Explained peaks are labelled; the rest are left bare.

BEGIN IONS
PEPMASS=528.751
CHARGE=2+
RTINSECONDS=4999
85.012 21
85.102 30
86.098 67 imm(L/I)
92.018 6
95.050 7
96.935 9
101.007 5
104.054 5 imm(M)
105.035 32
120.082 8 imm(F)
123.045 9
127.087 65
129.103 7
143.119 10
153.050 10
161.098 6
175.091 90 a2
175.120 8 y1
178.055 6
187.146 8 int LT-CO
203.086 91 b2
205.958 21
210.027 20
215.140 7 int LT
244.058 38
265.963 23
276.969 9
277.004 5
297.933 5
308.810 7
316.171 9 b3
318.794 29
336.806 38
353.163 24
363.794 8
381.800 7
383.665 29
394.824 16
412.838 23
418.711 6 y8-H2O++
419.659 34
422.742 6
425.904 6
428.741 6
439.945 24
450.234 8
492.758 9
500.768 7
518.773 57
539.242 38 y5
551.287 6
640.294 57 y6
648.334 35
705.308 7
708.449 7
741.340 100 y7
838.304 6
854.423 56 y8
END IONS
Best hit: AMLTTGCGFR
ID confidence: high
Competing matches: -
Chemical formula: C44H73N13O13S2 | Theoretical neutral mass: 1055.4892 Da | Explained intensity: 43% | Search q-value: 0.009 | From protein: Ribosomal protein S27, putative (Tc00.1047053506963.14, Q4DN73) | Position in protein: 72-81 | Taxon: Trypanosoma cruzi | Order taken from the database: A1-M2, G6-F9

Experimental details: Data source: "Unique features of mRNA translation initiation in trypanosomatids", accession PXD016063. Species in the dataset: Leishmania tarentolae and Trypanosoma cruzi strain CL Brener. Digestion enzyme: trypsin. MS used: Q Exactive.